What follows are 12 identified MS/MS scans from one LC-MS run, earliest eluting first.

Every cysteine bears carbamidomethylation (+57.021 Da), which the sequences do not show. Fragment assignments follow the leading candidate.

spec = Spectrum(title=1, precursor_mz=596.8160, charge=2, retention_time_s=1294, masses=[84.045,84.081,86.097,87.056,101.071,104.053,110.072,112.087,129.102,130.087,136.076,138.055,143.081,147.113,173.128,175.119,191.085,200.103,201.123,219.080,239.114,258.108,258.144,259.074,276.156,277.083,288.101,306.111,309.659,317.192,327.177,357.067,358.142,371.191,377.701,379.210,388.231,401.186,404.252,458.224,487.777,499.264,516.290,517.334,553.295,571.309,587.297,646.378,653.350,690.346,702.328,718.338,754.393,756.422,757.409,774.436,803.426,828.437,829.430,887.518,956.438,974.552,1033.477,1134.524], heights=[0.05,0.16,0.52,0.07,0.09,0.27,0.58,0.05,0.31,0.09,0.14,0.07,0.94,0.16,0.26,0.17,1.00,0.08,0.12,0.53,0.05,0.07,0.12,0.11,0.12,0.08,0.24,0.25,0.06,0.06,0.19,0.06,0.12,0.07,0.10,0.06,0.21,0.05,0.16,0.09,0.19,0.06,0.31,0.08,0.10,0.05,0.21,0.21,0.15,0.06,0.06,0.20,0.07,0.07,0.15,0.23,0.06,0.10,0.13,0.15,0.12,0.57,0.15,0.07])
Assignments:
  147.113 y1 +K
  276.156 y2 +E
  404.252 y3 +K
  517.334 y4 +L
  646.378 y5 +E
  774.436 y6 +Q
  887.518 y7 +L
  974.552 y8 +S
  487.777 y8^2
  553.295 y9^2 +M
  219.080 b2 +SM
  306.111 b3 +S
  129.102 y1-H2O
  130.087 y1-NH3
  258.144 y2-H2O
  756.422 y6-H2O
  757.409 y6-NH3
  379.210 y6-NH3^2
  288.101 b3-H2O
  401.186 b4-H2O
  191.085 a2
  173.128 internal-SL-CO
  201.123 internal-SL
  258.108 internal-QE
  371.191 internal-LQE
  458.224 internal-SLQE
  84.045 imm. E-H2O
  84.081 imm. K-NH3
  86.097 imm. L/I
  101.071 imm. Q
  104.053 imm. M
Likeliest peptide: SMSLQELKEK (confidence 99%)
Precursor error: +0.4 ppm; Bonds covered: 9 of 9; Precursor neutral mass: 1191.617 Da

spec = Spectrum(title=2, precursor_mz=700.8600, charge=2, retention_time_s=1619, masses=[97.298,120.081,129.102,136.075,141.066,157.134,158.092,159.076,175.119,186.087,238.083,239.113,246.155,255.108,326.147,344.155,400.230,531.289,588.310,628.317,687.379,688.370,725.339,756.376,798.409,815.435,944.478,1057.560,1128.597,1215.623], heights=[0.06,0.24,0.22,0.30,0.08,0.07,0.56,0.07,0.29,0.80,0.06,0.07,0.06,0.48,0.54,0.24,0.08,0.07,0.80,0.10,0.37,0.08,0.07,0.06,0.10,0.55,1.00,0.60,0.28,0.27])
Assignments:
  175.119 y1 +R
  246.155 y2 +A
  531.289 y5 +GEV
  588.310 y6 +G
  687.379 y7 +V
  815.435 y8 +Q
  944.478 y9 +E
  1057.560 y10 +I
  1128.597 y11 +A
  1215.623 y12 +S
  186.087 b2 +NA
  344.155 b4 +SA
  798.409 y8-NH3
  255.108 b3-H2O
  326.147 b4-H2O
  158.092 a2
  141.066 internal-AS-H2O
  159.076 internal-AS
Likeliest peptide: NASAIEQVGGEVAR (confidence 99%)
Precursor error: -0.1 ppm; Bonds covered: 10 of 13; Precursor neutral mass: 1399.705 Da

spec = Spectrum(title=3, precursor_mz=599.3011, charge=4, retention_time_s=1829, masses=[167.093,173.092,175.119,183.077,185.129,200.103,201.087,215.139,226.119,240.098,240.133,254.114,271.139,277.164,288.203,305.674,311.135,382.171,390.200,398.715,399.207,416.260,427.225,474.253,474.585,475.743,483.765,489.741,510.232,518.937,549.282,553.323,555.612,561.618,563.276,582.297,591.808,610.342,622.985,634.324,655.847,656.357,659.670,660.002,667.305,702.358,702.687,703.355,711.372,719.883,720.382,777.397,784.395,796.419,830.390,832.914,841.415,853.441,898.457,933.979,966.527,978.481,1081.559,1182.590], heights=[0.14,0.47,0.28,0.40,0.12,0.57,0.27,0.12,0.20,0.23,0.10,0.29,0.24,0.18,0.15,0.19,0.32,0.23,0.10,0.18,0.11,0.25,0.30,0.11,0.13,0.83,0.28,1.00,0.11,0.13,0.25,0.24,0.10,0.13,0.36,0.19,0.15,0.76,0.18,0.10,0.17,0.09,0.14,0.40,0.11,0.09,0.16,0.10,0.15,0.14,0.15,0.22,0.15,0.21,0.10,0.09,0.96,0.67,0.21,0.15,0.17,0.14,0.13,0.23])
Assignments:
  175.119 y1 +R
  288.203 y2 +I
  416.260 y3 +Q
  553.323 y4 +H
  277.164 y4^2
  610.342 y5 +G
  305.674 y5^2
  796.419 y6 +W
  398.715 y6^2
  853.441 y7 +G
  427.225 y7^2
  966.527 y8 +I
  483.765 y8^2
  1081.559 y9 +D
  1182.590 y10 +T
  591.808 y10^2
  655.847 y11^2 +K
  719.883 y12^2 +Q
  777.397 y13^2 +D
  561.618 y14^3 +E
  898.457 y15^2 +L
  933.979 y16^2 +A
  622.985 y16^3
  549.282 y19^4 +AQQ
  201.087 b2 +EA
  841.415 b8
  390.200 y6-NH3^2
  711.372 y12-NH3^2
  832.914 y14-H2O^2
  183.077 b2-H2O
  254.114 b3-H2O
  382.171 b4-H2O
  510.232 b5-H2O
  173.092 a2
  185.129 internal-AL
  200.103 internal-AQ
  271.139 internal-AAQ
  720.382 y12^2 isotope
Likeliest peptide: EAAQQALEDQKTDIGWGHQIR (confidence 99%)
Precursor error: +1.2 ppm; Bonds covered: 17 of 20; Precursor neutral mass: 2393.175 Da

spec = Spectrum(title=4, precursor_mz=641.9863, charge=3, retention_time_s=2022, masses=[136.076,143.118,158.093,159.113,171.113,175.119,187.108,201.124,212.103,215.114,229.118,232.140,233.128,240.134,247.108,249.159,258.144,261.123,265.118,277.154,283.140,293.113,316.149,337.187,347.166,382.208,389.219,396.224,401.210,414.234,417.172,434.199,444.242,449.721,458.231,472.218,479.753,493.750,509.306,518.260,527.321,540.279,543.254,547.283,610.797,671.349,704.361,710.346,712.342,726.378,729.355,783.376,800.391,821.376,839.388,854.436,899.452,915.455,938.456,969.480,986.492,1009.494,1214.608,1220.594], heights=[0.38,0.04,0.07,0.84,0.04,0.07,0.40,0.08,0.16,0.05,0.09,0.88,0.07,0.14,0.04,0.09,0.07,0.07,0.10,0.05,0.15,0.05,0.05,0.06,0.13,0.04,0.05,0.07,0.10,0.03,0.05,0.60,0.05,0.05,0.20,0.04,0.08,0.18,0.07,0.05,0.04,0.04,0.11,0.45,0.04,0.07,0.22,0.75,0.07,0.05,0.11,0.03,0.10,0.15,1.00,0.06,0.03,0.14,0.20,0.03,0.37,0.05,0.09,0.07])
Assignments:
  175.119 y1 +R
  232.140 y2 +G
  347.166 y3 +D
  434.199 y4 +S
  547.283 y5 +I
  710.346 y6 +Y
  839.388 y7 +E
  938.456 y8 +V
  1009.494 y9 +A
  1220.594 y11 +PN
  610.797 y11^2
  187.108 b2 +SV
  316.149 b3 +E
  444.242 b4 +K
  704.361 b6 +PY
  401.210 b7^2 +P
  915.455 b8 +N
  458.231 b8^2
  986.492 b9 +A
  493.750 b9^2
  1214.608 b11 +VE
  158.093 y1-NH3
  215.114 y2-NH3
  417.172 y4-NH3
  821.376 y7-H2O
  449.721 b8-NH3^2
  159.113 a2
  143.118 internal-AV-CO
  171.113 internal-AV
  201.124 internal-IS
  212.103 internal-PN
  229.118 internal-VE
  233.128 internal-PY-CO
  240.134 internal-EK-H2O
  249.159 internal-YI-CO
  258.144 internal-EK
  261.123 internal-PY
  265.118 internal-EY-CO
  277.154 internal-YI
  283.140 internal-PNA
  293.113 internal-EY
  382.208 internal-PNAV
  389.219 internal-KPY
  472.218 internal-PYPN
  518.260 internal-EKPY
  543.254 internal-PYPNA
  136.076 imm. Y
Likeliest peptide: SVEKPYPNAVEYISDGR (confidence 99%)
Precursor error: -0.2 ppm; Bonds covered: 14 of 16; Precursor neutral mass: 1922.937 Da

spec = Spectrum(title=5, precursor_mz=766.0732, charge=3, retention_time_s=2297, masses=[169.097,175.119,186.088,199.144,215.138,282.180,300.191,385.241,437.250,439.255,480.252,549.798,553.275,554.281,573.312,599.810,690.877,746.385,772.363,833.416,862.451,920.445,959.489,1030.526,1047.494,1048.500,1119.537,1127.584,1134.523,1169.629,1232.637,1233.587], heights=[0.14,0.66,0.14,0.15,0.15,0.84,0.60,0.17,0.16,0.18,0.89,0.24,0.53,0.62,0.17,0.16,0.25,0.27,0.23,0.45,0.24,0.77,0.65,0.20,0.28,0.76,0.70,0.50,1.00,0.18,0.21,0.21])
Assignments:
  175.119 y1 +R
  862.451 y7
  959.489 y8 +P
  480.252 y8^2
  1030.526 y9 +A
  1127.584 y10 +P
  599.810 y11^2 +A
  549.798 b10^2
  1169.629 b11 +A
  169.097 b2-NH3
  385.241 internal-SLLA
Likeliest peptide: KGHYSLLAIDAPAPAVKEMER (confidence 90%)
Precursor error: -2.9 ppm; Bonds covered: 6 of 20; Precursor neutral mass: 2295.198 Da

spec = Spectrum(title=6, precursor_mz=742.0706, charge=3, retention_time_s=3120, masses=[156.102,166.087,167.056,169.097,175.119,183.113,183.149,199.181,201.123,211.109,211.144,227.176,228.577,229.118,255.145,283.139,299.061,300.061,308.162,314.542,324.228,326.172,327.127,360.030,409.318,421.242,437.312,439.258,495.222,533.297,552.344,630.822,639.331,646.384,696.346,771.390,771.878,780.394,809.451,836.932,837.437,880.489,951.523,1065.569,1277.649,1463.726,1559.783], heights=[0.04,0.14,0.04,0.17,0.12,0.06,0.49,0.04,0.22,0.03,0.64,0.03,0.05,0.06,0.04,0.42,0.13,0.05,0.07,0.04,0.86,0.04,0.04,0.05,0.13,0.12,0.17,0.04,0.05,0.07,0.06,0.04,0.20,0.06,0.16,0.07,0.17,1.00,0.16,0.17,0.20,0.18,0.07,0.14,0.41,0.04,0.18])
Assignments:
  175.119 y1 +R
  533.297 y4 +ETK
  646.384 y5 +L
  809.451 y6 +Y
  880.489 y7 +A
  951.523 y8 +A
  1065.569 y9 +N
  1277.649 y11 +PD
  639.331 y11^2
  696.346 y12^2 +N
  1559.783 y14 +PA
  780.394 y14^2
  836.932 y15^2 +I
  229.118 b2 +EV
  326.172 b3 +P
  439.258 b4 +L
  552.344 b5 +L
  630.822 y11-NH3^2
  771.390 y14-H2O^2
  771.878 y14-NH3^2
  211.109 b2-H2O
  308.162 b3-H2O
  421.242 b4-H2O
  201.123 a2
  169.097 internal-PA
  183.149 internal-PL-CO
  199.181 internal-LL-CO
  211.144 internal-PL
  227.176 internal-LL
  283.139 internal-PAN
  324.228 internal-PLL
  327.127 internal-NPD
  437.312 internal-PLLI
  495.222 internal-PANPD
  837.437 y15^2 isotope
Likeliest peptide: EVPLLIPANPDNAAYLETKR (confidence 99%)
Precursor error: +0.0 ppm; Bonds covered: 14 of 19; Precursor neutral mass: 2223.190 Da

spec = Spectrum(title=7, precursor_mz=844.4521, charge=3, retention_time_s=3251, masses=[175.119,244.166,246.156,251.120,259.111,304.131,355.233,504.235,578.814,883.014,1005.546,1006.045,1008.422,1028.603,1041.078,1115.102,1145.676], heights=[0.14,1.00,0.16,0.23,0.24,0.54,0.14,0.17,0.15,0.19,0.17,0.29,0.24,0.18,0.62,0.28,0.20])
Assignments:
  244.166 y2 +PK
  1028.603 y9
  883.014 y16^2
  1005.546 y18^2 +NM
  1041.078 y19^2 +A
  304.131 b3 +TAM
  504.235 b5-H2O
  1006.045 y18^2 isotope
Likeliest peptide: TAMFANMSASLIKHEQIVTTLPK (confidence 90%)
Precursor error: +2.3 ppm; Bonds covered: 6 of 22; Precursor neutral mass: 2530.334 Da

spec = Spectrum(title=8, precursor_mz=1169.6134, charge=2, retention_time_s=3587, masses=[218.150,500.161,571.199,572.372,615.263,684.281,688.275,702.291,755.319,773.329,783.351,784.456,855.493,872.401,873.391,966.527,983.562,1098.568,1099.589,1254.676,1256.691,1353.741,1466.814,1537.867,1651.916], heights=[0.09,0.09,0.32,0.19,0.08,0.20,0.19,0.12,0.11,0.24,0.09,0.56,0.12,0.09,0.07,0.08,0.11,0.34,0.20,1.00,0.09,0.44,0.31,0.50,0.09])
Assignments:
  218.150 y2 +AK
  572.372 y6
  784.456 y8 +PD
  855.493 y9 +A
  983.562 y10 +Q
  1098.568 y11 +D
  1254.676 y13 +GV
  1353.741 y14 +V
  1466.814 y15 +L
  1537.867 y16 +A
  688.275 b7
  872.401 b9 +IA
  966.527 y10-NH3
  783.351 b8-H2O
Likeliest peptide: VSADEDAIALVGVDQAPDAGLLAK (confidence 90%)
Precursor error: +2.5 ppm; Bonds covered: 11 of 23; Precursor neutral mass: 2337.212 Da

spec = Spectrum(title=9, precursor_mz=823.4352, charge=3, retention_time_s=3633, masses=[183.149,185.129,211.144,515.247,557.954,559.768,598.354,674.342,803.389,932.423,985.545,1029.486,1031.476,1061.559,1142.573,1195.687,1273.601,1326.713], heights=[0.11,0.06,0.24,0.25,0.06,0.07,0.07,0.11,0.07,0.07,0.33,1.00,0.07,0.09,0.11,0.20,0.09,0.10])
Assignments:
  674.342 y6
  803.389 y7 +E
  932.423 y8 +E
  1029.486 y9 +P
  515.247 y9^2
  1142.573 y10 +L
  1273.601 y11 +M
  185.129 b2 +LA
  985.545 b9
  1195.687 b11 +PI
  598.354 b11^2
  1326.713 b12 +M
  183.149 internal-PI-CO
  211.144 internal-PI
Likeliest peptide: LAYPIRDGVPIMLPEEARELEG (confidence 90%)
Precursor error: +2.3 ppm; Bonds covered: 8 of 21; Precursor neutral mass: 2467.284 Da

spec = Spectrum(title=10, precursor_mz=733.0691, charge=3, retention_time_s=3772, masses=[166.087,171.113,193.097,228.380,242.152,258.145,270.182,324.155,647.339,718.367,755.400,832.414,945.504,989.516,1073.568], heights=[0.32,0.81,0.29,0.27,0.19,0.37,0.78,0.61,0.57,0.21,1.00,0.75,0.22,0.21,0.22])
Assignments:
  647.339 y6
  718.367 y7 +A
  832.414 y8 +N
  945.504 y9 +L
  1073.568 y11 +GA
  755.400 y15^2
  171.113 b2 +VA
  270.182 b3 +V
  258.145 y2-NH3
  242.152 internal-IGA
  324.155 internal-PPE
Likeliest peptide: VAVISAFPPEIGALNAATAEQK (confidence 90%)
Precursor error: +2.9 ppm; Bonds covered: 8 of 21; Precursor neutral mass: 2196.185 Da

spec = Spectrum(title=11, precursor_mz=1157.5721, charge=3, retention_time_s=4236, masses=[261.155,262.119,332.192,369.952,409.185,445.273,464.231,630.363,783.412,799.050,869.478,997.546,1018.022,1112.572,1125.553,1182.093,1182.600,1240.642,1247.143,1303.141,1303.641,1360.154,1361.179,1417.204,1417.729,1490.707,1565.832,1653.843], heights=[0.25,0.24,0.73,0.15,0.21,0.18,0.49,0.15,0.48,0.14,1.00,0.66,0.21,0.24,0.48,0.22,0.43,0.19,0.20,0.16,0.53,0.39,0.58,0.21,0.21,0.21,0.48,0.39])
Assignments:
  261.155 y3 +GGK
  332.192 y4 +A
  445.273 y5 +I
  630.363 y7 +NA
  869.478 y10 +PAA
  997.546 y12 +GA
  1112.572 y13 +D
  1240.642 y14 +K
  1565.832 y17 +PVE
  783.412 y17^2
  1125.553 y23^2
  1182.093 y24^2 +L
  1303.141 y26^2 +NQ
  1360.154 y27^2 +N
  262.119 internal-GGF
  409.185 internal-GGFF
  1182.600 y24^2 isotope
Likeliest peptide: MVGGFFLNNQLTDFSFSPVEKDGAPAANAIAGGK (confidence 90%)
Precursor error: -0.9 ppm; Bonds covered: 13 of 33; Precursor neutral mass: 3469.694 Da

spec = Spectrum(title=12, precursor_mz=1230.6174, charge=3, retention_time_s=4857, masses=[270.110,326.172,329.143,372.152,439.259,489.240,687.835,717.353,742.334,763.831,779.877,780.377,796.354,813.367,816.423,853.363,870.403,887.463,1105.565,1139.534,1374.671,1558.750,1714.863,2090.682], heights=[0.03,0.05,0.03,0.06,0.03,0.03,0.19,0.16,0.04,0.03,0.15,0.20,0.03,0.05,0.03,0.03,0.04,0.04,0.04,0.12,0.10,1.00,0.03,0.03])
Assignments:
  489.240 y4
  717.353 y6 +VE
  816.423 y7 +V
  887.463 y8 +A
  1105.565 y10 +AF
  1374.671 y13 +PGD
  687.835 y13^2
  1558.750 y15 +PS
  779.877 y15^2
  1714.863 y17 +GV
  372.152 b3 +NEQ
  742.334 b6 +LQE
  813.367 b7 +A
  870.403 b8 +G
  1139.534 b11 +PAT
  796.354 b7-NH3
  853.363 b8-NH3
  270.110 internal-PGD
  326.172 internal-PVE
  329.143 internal-QEA
  439.259 internal-PVEI
  780.377 y15^2 isotope
Likeliest peptide: NEQLQEAGPATPVEILGLDGVPSPGDAFAVVENEAR (confidence 90%)
Precursor error: +2.3 ppm; Bonds covered: 13 of 35; Precursor neutral mass: 3688.830 Da

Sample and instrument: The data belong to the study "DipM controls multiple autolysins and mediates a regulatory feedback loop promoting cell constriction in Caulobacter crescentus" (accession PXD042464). Sampled organism(s): Caulobacter vibrioides. Formaldehyde-crosslinked cells grown in M2G with xylose were lysed (French press, Triton X-100), anti-FLAG magnetic bead pull-down, on-bead trypsin digestion, C18 cleanup, LC-MS/MS on Q Exactive Plus. Conditions of this sample: strain: NA1000 derivative; material: cells; extract: anti-FLAG co-immunoprecipitation after formaldehyde crosslinking. Digest: trypsin. The instrument in this experiment was Q Exactive Plus; ions were fragmented by HCD.